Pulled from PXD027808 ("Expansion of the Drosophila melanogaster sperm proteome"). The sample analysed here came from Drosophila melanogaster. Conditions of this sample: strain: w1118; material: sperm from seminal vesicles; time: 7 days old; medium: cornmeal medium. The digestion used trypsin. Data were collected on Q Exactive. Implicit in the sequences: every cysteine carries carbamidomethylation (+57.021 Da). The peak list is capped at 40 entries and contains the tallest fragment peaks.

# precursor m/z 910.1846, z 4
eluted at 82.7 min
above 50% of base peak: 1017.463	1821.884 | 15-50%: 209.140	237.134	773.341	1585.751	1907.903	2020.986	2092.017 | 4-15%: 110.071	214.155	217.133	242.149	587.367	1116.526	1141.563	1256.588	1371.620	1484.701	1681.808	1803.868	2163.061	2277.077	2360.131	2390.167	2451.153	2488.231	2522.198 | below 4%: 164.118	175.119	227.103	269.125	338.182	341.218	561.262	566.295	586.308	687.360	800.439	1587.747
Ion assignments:
ion	m/z
imm(H)	110.071
y1	175.119
internal PE	227.103
y4	561.262
y6	773.341
y8	1017.463
y9	1116.526
b14	1681.808
b16	1907.903
b17	2020.986
b18	2092.017
b19	2163.061
b21	2451.153
b22	2522.198
Top candidate: KLVELILHM(ox)DDDQDPELAAQCAVPFPDQEER (90%)
PTMs: oxidation on M9
Elemental formula: C156H245N41O55S2
Calculated mass: 3636.7076 Da
Backbone bonds with an ion: 11 of 30
Neutral mass: 3636.709 Da